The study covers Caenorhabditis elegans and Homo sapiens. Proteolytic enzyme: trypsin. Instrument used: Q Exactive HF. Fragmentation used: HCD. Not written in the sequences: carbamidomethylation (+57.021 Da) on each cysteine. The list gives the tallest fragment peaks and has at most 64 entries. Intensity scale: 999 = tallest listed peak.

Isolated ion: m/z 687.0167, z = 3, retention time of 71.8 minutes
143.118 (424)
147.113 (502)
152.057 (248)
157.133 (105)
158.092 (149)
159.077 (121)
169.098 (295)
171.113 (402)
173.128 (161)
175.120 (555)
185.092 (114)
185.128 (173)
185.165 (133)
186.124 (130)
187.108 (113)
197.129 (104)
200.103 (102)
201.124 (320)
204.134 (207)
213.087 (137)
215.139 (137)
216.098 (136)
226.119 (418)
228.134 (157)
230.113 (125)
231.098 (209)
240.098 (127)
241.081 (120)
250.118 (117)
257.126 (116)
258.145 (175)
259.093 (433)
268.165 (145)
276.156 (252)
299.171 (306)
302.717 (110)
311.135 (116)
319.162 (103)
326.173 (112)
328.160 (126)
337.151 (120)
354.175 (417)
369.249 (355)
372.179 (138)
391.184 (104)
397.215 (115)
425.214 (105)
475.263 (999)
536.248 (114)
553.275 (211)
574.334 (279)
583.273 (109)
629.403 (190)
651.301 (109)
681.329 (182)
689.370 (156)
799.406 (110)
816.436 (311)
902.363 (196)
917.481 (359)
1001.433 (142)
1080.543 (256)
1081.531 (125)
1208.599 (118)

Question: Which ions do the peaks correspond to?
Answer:
y1+	175.120
y5+	475.263
y6+	574.334
y8+	816.436
y9+	917.481
y10+	1080.543
y11+	1208.599
b2+	171.113
b3+	299.171
y1-NH3+	158.092
y8-NH3+	799.406
a2+	143.118
internal QQA	328.160
internal QPQ	354.175
internal PQQA	425.214
internal PQQAQ	553.275
internal PQQAQQ	681.329

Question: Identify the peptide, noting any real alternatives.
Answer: AVQPQQAQQYTQNVGGSVR (0.99)

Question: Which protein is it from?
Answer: Protein lin-41 (lin-41, Q9U489, Caenorhabditis elegans), residues 423 to 441.

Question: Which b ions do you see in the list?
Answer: b2 and b3.